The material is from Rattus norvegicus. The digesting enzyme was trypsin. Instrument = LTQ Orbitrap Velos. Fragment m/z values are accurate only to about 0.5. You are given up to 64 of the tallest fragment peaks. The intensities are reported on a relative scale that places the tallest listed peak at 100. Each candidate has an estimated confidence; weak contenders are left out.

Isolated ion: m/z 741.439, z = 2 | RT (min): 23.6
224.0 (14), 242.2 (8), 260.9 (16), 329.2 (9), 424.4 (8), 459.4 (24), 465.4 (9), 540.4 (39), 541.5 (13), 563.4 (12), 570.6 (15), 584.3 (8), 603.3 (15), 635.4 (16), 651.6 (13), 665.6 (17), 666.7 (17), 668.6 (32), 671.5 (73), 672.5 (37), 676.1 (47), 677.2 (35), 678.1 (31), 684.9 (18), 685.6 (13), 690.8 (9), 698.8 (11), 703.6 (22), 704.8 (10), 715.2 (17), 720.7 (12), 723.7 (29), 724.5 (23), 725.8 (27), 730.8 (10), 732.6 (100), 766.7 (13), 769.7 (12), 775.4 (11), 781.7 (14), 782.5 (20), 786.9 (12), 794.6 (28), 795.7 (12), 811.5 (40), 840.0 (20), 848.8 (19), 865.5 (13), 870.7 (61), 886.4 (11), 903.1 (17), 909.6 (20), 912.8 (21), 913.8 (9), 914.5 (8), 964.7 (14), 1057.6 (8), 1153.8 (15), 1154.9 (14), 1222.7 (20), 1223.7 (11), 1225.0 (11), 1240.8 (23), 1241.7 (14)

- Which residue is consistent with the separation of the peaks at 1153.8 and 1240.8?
  The separation is 87.0, consistent with serine (S) at residue mass 87.0.

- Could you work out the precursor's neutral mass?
  1480.863 Da, which is the difference m/z − 1.00728 multiplied by 2.

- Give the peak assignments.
  459.4 is y4 | 671.5 is y6 | 1153.8 is y10 | 1240.8 is y11 | 242.2 is b2 | 329.2 is b3 | 811.5 is b7 | 1222.7 is b11 | 782.5 is y7-NH3 | 424.4 is b4-H2O | 794.6 is b7-NH3 | 676.1 is b12 2+ or y12-H2O 2+ | 732.6 is prec-H2O 2+ | 672.5 is y6 isotope | 795.7 is b7-NH3 isotope | 1154.9 is y10 isotope | 1241.7 is y11 isotope

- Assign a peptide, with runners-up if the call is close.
  #1 LQSLQLQPDKAKL (0.99)

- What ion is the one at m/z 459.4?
  m/z 459.4 is due to y4, that is, the last 4 residues (KAKL), charge 1+.